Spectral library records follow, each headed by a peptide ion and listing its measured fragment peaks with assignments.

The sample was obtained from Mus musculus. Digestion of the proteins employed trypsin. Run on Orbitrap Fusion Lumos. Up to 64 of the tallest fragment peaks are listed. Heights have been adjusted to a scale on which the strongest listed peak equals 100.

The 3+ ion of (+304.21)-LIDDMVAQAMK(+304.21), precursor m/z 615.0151
120.080[2],
155.081[2],
159.091[3],
171.112[2] (int(VA)),
172.060[6],
172.108[2] (int(AQ-CO)),
183.076[3],
200.102[8] (int(AQ)),
230.170[5],
231.060[2] (int(DD)),
232.176[1],
241.081[1],
254.113[1],
259.092[10],
271.139[3] (int(AQA)),
301.102[8],
305.214[7] (intact tag),
344.144[1] (int(IDD)),
388.287[3],
390.303[3] (a1),
404.283[1],
418.297[14] (b1),
430.144[2],
431.148[3],
451.319[37] (y1),
531.381[9] (b2),
533.324[2],
582.359[36] (y2),
620.371[2],
637.397[1],
646.408[12] (b3),
653.396[25] (y3),
680.393[1],
759.492[2],
760.338[1],
760.432[2],
761.434[100] (b4),
763.443[4] (y4-H2O),
764.427[7] (y4-NH3),
781.453[5] (y4),
786.466[1],
817.454[2],
852.490[6] (y5),
864.479[7] (a5),
891.472[1],
892.473[75] (b5),
924.460[4],
963.547[3] (a6),
991.542[14] (b6),
1062.578[8] (b7),
1261.674[1] (b9)
Chance of being right: 0.99

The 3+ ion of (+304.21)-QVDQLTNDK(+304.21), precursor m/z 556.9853
110.071[11],
120.080[2],
136.075[3],
175.118[6],
185.164[9],
187.144[2] (int(LT-CO)),
194.647[3],
197.128[4] (int(LT-H2O)),
203.142[2],
213.086[6],
213.159[4],
215.102[9] (int(VD)),
215.138[3] (int(LT)),
216.097[4] (int(TN)),
217.140[3],
225.122[2],
226.081[3],
230.076[2] (int(ND)),
230.170[18],
232.176[3],
244.092[9] (int(DQ)),
244.163[5],
248.193[2],
266.673[3],
305.214[35] (intact tag),
312.154[4],
322.240[6],
323.224[7],
326.170[4],
331.124[2] (int(TND)),
343.161[2] (int(VDQ)),
388.287[23],
405.277[9] (a1),
433.272[95] (b1),
451.319[58] (y1),
461.303[4],
504.345[7] (a2),
508.340[3],
516.345[4],
522.356[4],
532.341[48] (b2),
548.335[2] (y2-H2O),
566.345[34] (y2),
576.330[2],
614.381[7],
646.335[3],
647.366[100] (b3),
663.361[10] (y3-NH3),
664.393[12],
680.388[32] (y3),
713.450[3],
747.429[17] (a4),
764.409[9] (y4-NH3),
775.424[82] (b4),
781.435[23] (y4),
860.512[4] (a5),
888.508[10] (b5),
925.528[4],
953.475[2],
956.482[4],
957.484[5],
958.486[7],
1028.617[7],
1670.000[3]
Chance of being right: 0.99

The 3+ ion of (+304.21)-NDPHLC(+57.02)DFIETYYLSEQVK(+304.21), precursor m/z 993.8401
110.071[16] (H immonium),
120.080[7] (F immonium),
136.075[12] (Y immonium),
169.097[5],
175.118[8],
181.579[5],
187.143[10],
196.107[3],
197.128[2],
201.122[3] (int(LS)),
207.123[4] (int(PH-CO)),
212.102[3],
215.138[3],
226.118[10],
228.133[3] (int(QV)),
230.169[16],
232.176[4],
235.118[15] (int(PH)),
240.097[2],
242.149[3],
252.133[3],
270.144[3],
305.214[17] (intact tag),
323.224[9],
339.202[5],
345.103[3],
384.700[8] (b4^2),
385.202[10],
388.287[8],
404.281[3],
406.260[3],
418.297[8],
419.256[4] (b1),
423.132[4] (int(C(+57.02)DF)),
451.319[39] (y1),
461.301[5],
519.345[5],
534.283[100] (b2),
548.371[3],
550.387[15] (y2),
606.377[5],
623.259[17] (int(PHLC(+57.02)D)),
631.335[9] (b3),
639.812[3],
651.434[3],
652.305[6] (b8^2),
661.417[3] (y3-NH3),
678.444[4] (y3),
735.419[20],
740.399[16] (a4),
742.333[6],
768.393[9] (b4),
770.327[9] (int(PHLC(+57.02)DF)),
834.486[13],
881.478[8] (b5),
894.519[10] (y5),
962.544[13],
1144.652[4],
1156.533[26] (b7),
1276.612[10],
1304.604[12],
1417.688[6],
1546.734[8],
1628.764[11] (b11-H2O)
Chance of being right: 0.99

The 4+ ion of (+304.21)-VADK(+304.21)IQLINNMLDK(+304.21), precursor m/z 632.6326
110.071[4],
120.080[9],
136.075[5],
175.119[4],
229.093[5] (int(NN)),
230.170[13],
232.176[5],
305.214[24] (intact tag),
388.287[9],
390.303[29],
404.282[11] (b1),
418.298[66],
451.319[48] (y1),
475.319[5] (b2),
503.387[6],
519.344[4],
531.382[73],
533.324[5],
550.319[6],
564.403[9],
566.346[47] (y2),
571.392[5],
588.403[17],
588.439[8],
590.346[9] (b3),
604.360[4],
604.434[12],
614.418[11],
677.487[3],
679.430[28] (y3),
680.360[3],
684.476[5],
728.461[3],
735.423[10],
786.445[4],
810.470[5] (y4),
812.533[8],
855.463[5],
908.470[5],
1008.654[5],
1021.643[3],
1022.647[78] (b4),
1028.604[4],
1083.573[13],
1106.664[5],
1107.736[10] (a5),
1135.731[50] (b5),
1156.662[6],
1220.748[3],
1235.797[8] (a6),
1239.701[3],
1257.710[4],
1263.787[100] (b6),
1326.730[5],
1348.879[9] (a7),
1359.854[9] (b7-NH3),
1376.873[67] (b7),
1417.740[4],
1489.957[17] (b8),
1518.787[4],
1603.018[4],
1604.000[10] (b9),
1700.012[6],
1718.041[16] (b10)
Chance of being right: 0.99

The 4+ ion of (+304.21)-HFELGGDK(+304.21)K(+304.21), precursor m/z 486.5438
110.071[7] (H immonium),
120.081[64] (F immonium),
186.123[2],
207.141[1],
207.643[30],
215.139[2],
221.640[21] (b1^2),
230.170[9],
232.177[2],
248.193[3],
249.123[5] (int(FE-CO)),
277.118[6] (int(FE)),
305.214[16] (intact tag),
323.225[1],
359.194[1],
388.288[6],
413.275[1],
414.278[26] (a1),
441.270[5],
442.273[100] (b1),
451.320[14] (y1),
468.278[1],
561.346[11] (a2),
579.415[2],
589.341[26] (b2),
648.258[2],
662.379[2] (int(GGDK(+304.21))),
690.389[14] (a3),
718.384[36] (b3),
723.489[1],
725.494[1],
726.497[3],
728.502[6],
761.342[2],
785.463[1],
808.485[2],
831.468[3] (b4),
883.528[3],
883.620[7] (y2),
888.489[2] (b5),
898.401[2],
900.550[4],
952.558[3],
953.556[4],
955.566[6],
956.568[6],
957.571[16],
996.611[1],
998.649[3] (y3),
1055.670[7] (y4),
1060.537[2] (b7),
1070.655[21],
1112.692[33] (y5),
1180.682[5],
1194.681[1],
1198.694[6],
1225.775[14] (y6),
1336.807[2] (y7-H2O),
1345.762[3],
1354.818[4] (y7),
1483.825[2],
1501.891[1] (y8),
1631.910[4],
1787.030[3]
Chance of being right: 0.99

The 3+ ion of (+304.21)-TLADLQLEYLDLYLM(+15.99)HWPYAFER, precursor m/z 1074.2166
110.071[7] (H immonium),
120.080[11] (F immonium),
136.075[14] (Y immonium),
175.118[16] (y1),
185.091[4],
197.128[5],
201.123[4] (int(DL-CO)),
215.138[16] (int(LE-CO)),
228.134[4],
229.118[4] (int(DL)),
230.170[12],
242.149[8] (int(LQ)),
243.133[29] (int(LE)),
244.092[5],
249.159[4],
277.117[4] (int(FE)),
282.108[4],
300.118[8],
305.214[11] (intact tag),
312.155[5],
317.145[9],
346.139[4],
357.176[4] (int(DLQ)),
388.288[5],
392.181[5] (int(YLD)),
404.282[6],
406.261[6] (b1),
418.298[17],
428.177[19],
451.319[18],
489.335[10],
490.297[4],
519.344[8] (b2),
590.382[22] (b3),
611.349[18],
703.465[7],
705.408[73] (b4),
710.417[7],
765.353[6] (y6-NH3),
782.381[38] (y6),
818.492[100] (b5),
853.438[17],
921.536[4],
946.549[37] (b6),
949.531[59],
951.438[6] (y7-NH3),
953.501[7],
968.461[24] (y7),
1059.634[13] (b7),
1066.583[8],
1106.521[10],
1154.528[21],
1188.675[11] (b8),
1189.560[12],
1248.642[8],
1265.559[5],
1283.569[13],
1301.637[10] (y10-CH4SO),
1376.697[7] (b20-H2O^2),
1430.637[15],
1465.702[8],
1489.786[6],
1664.735[7],
1693.811[4]
Chance of being right: 0.99